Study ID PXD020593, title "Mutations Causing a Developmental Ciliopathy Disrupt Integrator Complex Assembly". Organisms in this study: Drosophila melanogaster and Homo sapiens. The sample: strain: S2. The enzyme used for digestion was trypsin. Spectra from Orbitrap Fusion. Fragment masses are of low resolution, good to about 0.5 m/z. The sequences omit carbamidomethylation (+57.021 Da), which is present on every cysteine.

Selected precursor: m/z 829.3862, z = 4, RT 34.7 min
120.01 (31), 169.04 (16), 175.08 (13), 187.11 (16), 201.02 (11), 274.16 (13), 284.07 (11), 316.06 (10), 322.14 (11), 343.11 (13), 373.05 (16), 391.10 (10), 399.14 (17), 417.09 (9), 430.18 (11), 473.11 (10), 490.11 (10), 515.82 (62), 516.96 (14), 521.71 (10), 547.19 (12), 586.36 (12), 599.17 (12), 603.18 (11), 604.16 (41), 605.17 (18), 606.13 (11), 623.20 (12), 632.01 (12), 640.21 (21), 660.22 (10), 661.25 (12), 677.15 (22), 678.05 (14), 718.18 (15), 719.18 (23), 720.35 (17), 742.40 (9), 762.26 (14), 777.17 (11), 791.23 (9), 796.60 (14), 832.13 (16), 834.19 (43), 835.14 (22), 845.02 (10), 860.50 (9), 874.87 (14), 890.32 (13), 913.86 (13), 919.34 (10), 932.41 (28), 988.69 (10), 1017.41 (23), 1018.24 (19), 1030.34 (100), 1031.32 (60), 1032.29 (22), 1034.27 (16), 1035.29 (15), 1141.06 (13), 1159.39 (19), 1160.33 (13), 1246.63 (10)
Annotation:
175.08,y1
322.14,y2
547.19,y5
274.16,y5^2+
604.16,y6
719.18,y7
834.19,y8
1030.34,y10
515.82,y10^2+
1159.39,y11
284.07,b3
399.14,b4
599.17,b6
762.26,b7
890.32,b9
120.01,Imm-F
605.17,y6 13C
835.14,y8 13C
1031.32,y10 13C
1160.33,y11 13C
Interpretation: LGLDSLYAGCTEVTGEEFNVEPVDDGPGAFR [0.90]
Molecular formula: C144H216N36O52S; Monoisotopic mass: 3313.5085 Da; Cleavages seen: 13 of 30; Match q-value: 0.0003